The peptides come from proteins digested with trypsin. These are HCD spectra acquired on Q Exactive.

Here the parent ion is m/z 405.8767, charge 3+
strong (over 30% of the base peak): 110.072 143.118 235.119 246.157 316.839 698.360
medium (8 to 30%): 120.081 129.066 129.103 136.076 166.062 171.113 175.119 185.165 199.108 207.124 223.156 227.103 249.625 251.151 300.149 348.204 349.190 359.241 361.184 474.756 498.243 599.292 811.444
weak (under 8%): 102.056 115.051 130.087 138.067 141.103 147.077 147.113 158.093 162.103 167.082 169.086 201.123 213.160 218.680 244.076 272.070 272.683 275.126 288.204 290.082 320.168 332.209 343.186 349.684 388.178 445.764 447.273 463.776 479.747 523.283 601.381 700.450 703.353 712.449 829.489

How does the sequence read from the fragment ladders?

The precursor has m/z 405.8767 and charge 3+, which gives a neutral mass of 1214.608 Da.

The y ladder begins at 19.018 (water plus a proton) and is read from the C-terminus:
y1 175.119: +156.101 = R
y2 246.157: +71.038 = A
y3 359.241: +113.084 = L/I
y? 601.381: +242.140 = a gap (could be E + L/I, or K + N, in either order)
y? 700.450: +99.069 = V
y? 829.489: +129.039 = E
Whole peptide (MH+) minus the last y ion: 386.13 = a gap, left open

These steps get as far as <386.13>EV<242.140>LAR, leaving the gaps open. Mass does not tell L from I, so L stands for either.

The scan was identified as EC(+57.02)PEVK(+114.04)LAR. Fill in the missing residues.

Gap 386.13 -> EC(+57.02)P (386.126)
Gap 242.140 -> K(+114.04) (242.138)
Total: 1214.608 Da calculated, 1214.608 Da from the precursor.

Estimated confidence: 99%
Peak assignments: 175.119 = y(1); 246.157 = y(2); 359.241 = y(3); 601.381 = y(4); 700.450 = y(5); 829.489 = y(6); 463.776 = y(7)^2+; 290.082 = b(2); 158.093 = y(1)-NH3; 272.070 = b(2)-H2O; 102.056 = a(1)
Likely also present: GIPHLVTHDAR/3 at m/z 405.89, with 171.113 = b(2); 361.184 = y(3); 498.243 = y(4); 599.292 = y(5); 698.360 = y(6); 811.444 = y(7)